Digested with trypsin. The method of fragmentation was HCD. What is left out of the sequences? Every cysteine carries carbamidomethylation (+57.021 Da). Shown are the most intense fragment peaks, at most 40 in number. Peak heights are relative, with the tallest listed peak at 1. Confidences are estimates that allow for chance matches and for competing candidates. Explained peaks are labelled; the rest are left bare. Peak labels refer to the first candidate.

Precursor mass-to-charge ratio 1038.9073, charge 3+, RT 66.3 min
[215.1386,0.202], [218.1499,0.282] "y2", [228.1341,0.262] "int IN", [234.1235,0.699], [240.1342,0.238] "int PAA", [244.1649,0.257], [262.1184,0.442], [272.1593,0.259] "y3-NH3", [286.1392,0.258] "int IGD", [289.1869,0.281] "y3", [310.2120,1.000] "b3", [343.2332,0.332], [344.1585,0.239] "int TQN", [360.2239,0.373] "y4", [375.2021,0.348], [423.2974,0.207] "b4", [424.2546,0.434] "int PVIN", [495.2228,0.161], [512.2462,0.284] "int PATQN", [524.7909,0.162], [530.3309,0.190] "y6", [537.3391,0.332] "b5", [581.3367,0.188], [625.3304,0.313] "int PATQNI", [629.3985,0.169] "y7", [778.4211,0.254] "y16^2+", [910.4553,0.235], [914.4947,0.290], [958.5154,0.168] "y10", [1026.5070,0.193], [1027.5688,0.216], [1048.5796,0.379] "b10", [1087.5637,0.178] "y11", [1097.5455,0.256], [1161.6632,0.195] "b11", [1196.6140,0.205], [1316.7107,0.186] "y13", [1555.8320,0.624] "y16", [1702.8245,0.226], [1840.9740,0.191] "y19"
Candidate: IPVINPATQNIIGDIPAATKEDVDVAVAAAK, probability 99%
Elemental formula: C138H232N36O45
Backbone bonds with an ion: 15 of 30
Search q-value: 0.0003
Order not fixed by the main ion series: I1-V3, P6-N10, G13-I15, P16-A18, T19-K20, D22-D24, A26-V27, A30-K31